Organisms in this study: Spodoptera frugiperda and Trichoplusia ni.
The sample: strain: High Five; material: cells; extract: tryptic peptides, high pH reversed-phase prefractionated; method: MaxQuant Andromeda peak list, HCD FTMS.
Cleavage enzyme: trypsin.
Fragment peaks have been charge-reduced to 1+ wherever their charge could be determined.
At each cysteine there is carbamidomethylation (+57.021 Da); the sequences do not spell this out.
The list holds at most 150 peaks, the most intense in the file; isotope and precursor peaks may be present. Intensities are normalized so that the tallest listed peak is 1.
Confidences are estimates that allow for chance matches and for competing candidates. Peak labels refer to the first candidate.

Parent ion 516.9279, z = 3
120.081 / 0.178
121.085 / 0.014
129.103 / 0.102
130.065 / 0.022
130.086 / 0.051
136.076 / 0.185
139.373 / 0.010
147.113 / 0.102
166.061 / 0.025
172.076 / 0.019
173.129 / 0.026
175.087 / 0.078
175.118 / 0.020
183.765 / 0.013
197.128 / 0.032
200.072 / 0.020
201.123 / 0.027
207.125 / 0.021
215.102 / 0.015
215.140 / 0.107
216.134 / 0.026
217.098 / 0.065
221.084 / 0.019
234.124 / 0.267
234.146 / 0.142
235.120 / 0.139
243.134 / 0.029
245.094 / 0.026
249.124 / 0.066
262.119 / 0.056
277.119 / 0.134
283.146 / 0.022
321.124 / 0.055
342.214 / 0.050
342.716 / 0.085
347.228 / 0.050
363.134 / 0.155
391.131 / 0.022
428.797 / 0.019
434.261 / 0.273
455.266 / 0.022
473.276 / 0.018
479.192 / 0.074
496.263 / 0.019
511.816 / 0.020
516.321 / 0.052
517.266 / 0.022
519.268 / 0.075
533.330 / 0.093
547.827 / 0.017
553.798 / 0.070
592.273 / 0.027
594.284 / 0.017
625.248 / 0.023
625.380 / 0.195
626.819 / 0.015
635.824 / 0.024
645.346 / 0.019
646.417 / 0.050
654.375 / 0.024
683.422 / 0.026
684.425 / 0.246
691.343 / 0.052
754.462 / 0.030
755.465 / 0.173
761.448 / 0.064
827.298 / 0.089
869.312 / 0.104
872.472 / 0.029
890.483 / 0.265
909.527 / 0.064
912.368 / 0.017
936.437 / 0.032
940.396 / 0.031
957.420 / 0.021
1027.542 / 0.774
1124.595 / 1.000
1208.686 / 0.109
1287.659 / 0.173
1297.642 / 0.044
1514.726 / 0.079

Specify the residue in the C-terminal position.
Lysine, symbol K.

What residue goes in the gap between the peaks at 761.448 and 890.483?
Taking the difference yields 129.035, in agreement with glutamate (E), residue mass 129.043.

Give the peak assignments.
120.081 -> F immonium | 121.085 -> F immonium 13C | 129.103 -> y1-H2O | 130.086 -> y1-NH3 | 136.076 -> Y immonium | 147.113 -> y1 | 173.129 -> SL-CO internal | 201.123 -> SL internal | 207.125 -> PH-CO internal | 216.134 -> y2-H2O | 234.124 -> a2 | 234.146 -> y2 | 235.120 -> PH internal | 245.094 -> b2-NH3 | 262.119 -> b2 | 347.228 -> y3 | 434.261 -> y4 | 479.192 -> PHED internal | 533.330 -> y5 | 553.798 -> y10-H2O^2+ | 592.273 -> PHEDL internal | 635.824 -> y11-NH3^2+ | 646.417 -> y6 | 691.343 -> PHEDLV internal | 761.448 -> y7 | 872.472 -> y8-H2O | 890.483 -> y8 | 1027.542 -> y9 | 1124.595 -> y10 | 1287.659 -> y11

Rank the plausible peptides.
NFYPHEDLVSLSK (prob. 99%)

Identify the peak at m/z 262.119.
For m/z 262.119, the assignment is b2: the first 2 residues (NF), charge 1+.

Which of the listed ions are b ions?
b2.

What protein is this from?
Peroxisomal ATPase PEX6 (LOC113506747, A0A7E5WY16, Trichoplusia ni), residues 538 to 550; number of other genes with the same peptide: 1.

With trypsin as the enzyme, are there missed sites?
No, none.